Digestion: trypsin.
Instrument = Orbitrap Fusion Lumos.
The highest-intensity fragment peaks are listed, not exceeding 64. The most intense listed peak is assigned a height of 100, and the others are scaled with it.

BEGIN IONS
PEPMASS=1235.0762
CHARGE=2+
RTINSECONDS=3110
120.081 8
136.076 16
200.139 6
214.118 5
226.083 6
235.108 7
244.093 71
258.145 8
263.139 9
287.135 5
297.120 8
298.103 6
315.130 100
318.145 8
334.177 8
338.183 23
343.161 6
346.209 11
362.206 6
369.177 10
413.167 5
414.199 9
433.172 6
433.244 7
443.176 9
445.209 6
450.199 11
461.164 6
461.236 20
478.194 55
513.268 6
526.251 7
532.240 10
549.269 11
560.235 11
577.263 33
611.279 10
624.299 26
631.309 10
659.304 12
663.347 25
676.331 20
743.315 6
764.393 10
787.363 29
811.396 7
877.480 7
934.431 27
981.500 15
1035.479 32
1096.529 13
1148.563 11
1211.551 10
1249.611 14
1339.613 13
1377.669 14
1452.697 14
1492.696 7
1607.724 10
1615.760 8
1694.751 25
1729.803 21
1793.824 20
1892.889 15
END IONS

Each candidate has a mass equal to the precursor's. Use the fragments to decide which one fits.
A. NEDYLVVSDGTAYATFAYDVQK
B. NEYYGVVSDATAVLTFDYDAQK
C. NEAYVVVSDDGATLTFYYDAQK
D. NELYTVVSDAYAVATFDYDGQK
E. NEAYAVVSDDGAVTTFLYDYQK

NEAYVVVSDDGATLTFYYDAQK, listed as C.

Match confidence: 99%
Peak annotations: [(315.130, "b3+"), (244.093, "b2+"), (478.194, "b4+"), (577.263, "b5+"), (1035.479, "y8+"), (787.363, "y6+"), (934.431, "y7+"), (624.299, "y5+"), (1694.751, "y15+"), (676.331, "b6+"), (1793.824, "y16+"), (461.236, "y4+"), (136.076, "imm(Y)"), (1892.889, "y17+"), (1377.669, "y12+"), (1249.611, "y10+"), (659.304, "b6-NH3+"), (560.235, "b5-NH3+"), (549.269, "a5+"), (450.199, "a4+"), (1148.563, "y9+"), (346.209, "y3+"), (1607.724, "y14+"), (263.139, "YV internal"), (258.145, "y2-NH3+"), (297.120, "b3-H2O+"), (120.081, "imm(F)"), (334.177, "AYV internal"), (235.108, "AY internal"), (433.244, "AYVV internal"), (1492.696, "y13+"), (298.103, "b3-NH3+"), (226.083, "b2-H2O+"), (362.206, "YVV internal"), (461.164, "b4-NH3+"), (287.135, "a3+")]